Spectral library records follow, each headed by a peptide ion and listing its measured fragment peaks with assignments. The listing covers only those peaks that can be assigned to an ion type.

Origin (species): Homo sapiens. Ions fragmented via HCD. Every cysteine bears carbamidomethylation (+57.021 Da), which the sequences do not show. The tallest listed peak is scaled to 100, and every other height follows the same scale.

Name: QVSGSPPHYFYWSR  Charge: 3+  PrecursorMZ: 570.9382
[110.071, 54] imm H;[120.081, 100] imm F;[136.075, 35] imm Y;[145.060, 15] SG internal
[159.091, 17] imm W;[175.118, 18] y1;[200.139, 25] a2;[211.107, 7] b2-NH3
[386.688, 10] b8-H2O++;[441.207, 11] b5-H2O;[448.228, 8] y3;[529.745, 24] y7++
[564.935, 8] precursor-H2O+++;[578.272, 15] y8++;[611.290, 12] y4;[626.797, 52] y9++
[742.338, 9] y12++;[758.359, 25] y5;[921.422, 30] y6;[1058.484, 16] y7
[1155.532, 24] y8
Estimated confidence: 99%

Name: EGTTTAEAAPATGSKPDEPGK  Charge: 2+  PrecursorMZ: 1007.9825
[270.109, 9] b3-H2O;[272.125, 9] AEA internal;[301.187, 48] y3;[371.156, 17] b4-H2O
[412.219, 10] y4-H2O;[414.197, 11] PATGS internal;[472.203, 13] b5-H2O;[542.293, 39] PATGSK internal
[543.240, 15] b6-H2O;[642.309, 58] y6;[672.284, 11] b7-H2O;[743.321, 12] b8-H2O
[754.372, 14] y16-H2O++;[770.402, 10] y7;[814.357, 9] b9-H2O;[914.459, 12] y9
[1015.504, 10] y10;[1165.589, 12] y12-H2O;[1183.595, 100] y12;[1254.633, 32] y13
[1325.669, 28] y14;[1454.713, 17] y15;[1525.747, 10] y16
Estimated confidence: 99%

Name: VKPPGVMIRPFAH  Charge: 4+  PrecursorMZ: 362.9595
[110.072, 71] imm H;[120.081, 14] imm F;[155.081, 17] PG internal;[156.077, 100] y1
[226.155, 16] KP internal;[227.114, 12] y2;[252.134, 25] PPG internal;[254.149, 27] PGV internal
[323.208, 9] KPP internal;[370.712, 18] y6++;[375.540, 8] y10+++;[401.233, 11] MIR internal
[407.889, 15] y11+++;[436.234, 39] y7++;[462.274, 10] b5-NH3;[471.235, 12] y4
[479.295, 12] b5;[562.805, 35] y10++;[611.332, 19] y11++;[627.338, 11] y5
[740.420, 11] y6;[871.459, 19] y7;[970.530, 12] y8;[1027.553, 13] y9
Estimated confidence: 99%

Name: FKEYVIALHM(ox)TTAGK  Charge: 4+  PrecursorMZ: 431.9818
[110.072, 7] imm H;[120.081, 12] imm F;[129.103, 15] y1-H2O;[136.076, 14] imm Y
[147.113, 5] y1;[157.134, 12] IA-CO internal;[185.129, 13] IA internal;[204.135, 10] y2
[251.150, 5] LH internal;[275.171, 7] y3;[276.171, 8] b2;[322.188, 8] ALH internal
[349.185, 15] y7-CH4SO++;[353.527, 10] y10+++;[381.184, 42] y7++;[405.214, 5] b3
[405.727, 8] y8-CH4SO++;[437.727, 36] y8++;[441.246, 24] y9-CH4SO++;[459.261, 9] y5-H2O
[464.240, 5] y9-H2O++;[473.245, 100] y9++;[477.267, 6] y5;[497.788, 21] y10-CH4SO++
[520.279, 5] KEYV internal;[529.788, 81] y10++;[560.304, 8] y6-CH4SO;[568.277, 28] b4
[624.302, 13] y6;[639.351, 5] a5;[667.346, 43] b5;[697.363, 6] y7-CH4SO
[761.362, 13] y7
Estimated confidence: 99%